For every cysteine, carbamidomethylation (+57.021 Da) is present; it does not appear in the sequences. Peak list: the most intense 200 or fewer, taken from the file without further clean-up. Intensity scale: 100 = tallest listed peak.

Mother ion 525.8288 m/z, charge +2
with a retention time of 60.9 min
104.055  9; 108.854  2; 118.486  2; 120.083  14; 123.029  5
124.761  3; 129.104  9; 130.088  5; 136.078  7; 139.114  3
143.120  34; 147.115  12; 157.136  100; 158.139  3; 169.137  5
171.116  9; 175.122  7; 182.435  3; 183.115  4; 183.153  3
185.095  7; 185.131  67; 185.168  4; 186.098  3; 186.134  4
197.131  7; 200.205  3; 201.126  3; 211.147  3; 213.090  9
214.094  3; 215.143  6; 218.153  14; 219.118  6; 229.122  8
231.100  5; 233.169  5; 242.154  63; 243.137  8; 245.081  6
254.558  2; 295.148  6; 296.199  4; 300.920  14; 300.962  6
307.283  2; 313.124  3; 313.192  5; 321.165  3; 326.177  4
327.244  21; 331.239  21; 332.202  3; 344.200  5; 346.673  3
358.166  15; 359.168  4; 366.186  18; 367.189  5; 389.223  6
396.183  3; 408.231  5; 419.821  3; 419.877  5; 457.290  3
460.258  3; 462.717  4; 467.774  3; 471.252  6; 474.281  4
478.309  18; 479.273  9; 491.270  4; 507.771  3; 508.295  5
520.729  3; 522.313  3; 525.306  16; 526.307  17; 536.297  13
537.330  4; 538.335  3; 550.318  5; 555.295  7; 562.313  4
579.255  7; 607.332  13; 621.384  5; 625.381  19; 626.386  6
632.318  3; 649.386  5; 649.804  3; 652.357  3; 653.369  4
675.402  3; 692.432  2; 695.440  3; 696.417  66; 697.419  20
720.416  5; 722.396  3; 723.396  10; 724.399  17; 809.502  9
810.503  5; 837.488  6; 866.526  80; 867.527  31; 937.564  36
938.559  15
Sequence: LAGIAFFLAK (0.99)
Modifications: none | Chemical formula: C53H83N11O11 | Backbone bonds with an ion: 9 of 9 | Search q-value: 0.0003 | Taxon: Brochothrix thermosphacta
Peak annotations:
immonium F 120.083
y1-H2O 129.104
y1-NH3 130.088
GI-CO internal 143.120
y1 147.115
a2 157.136
a2 13C 158.139
GI internal 171.116
b2 185.131
b2 13C 186.134
y2-NH3 201.126
y2 218.153
AF internal 219.118
b3 242.154
FF internal 295.148
y5²⁺ 313.192
y3 331.239
IAF internal 332.202
AFF internal 366.186
AFF internal 13C 367.189
GIAF internal 389.223
FFL internal 408.231
y4 478.309
IAFF internal 479.273
y5 625.381
y5 13C 626.386
y6 696.417
y6 13C 697.419
b7 720.416
y7 809.502
y7 13C 810.503
y8 866.526
y8 13C 867.527
y9 937.564

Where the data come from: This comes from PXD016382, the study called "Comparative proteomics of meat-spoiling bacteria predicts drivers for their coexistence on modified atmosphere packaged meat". Experimental condition: material: bacterial cells; medium: meat simulation medium; time: exponential growth phase. enzyme=trypsin. For these measurements the instrument was Q Exactive HF-X and fragmentation was done by HCD.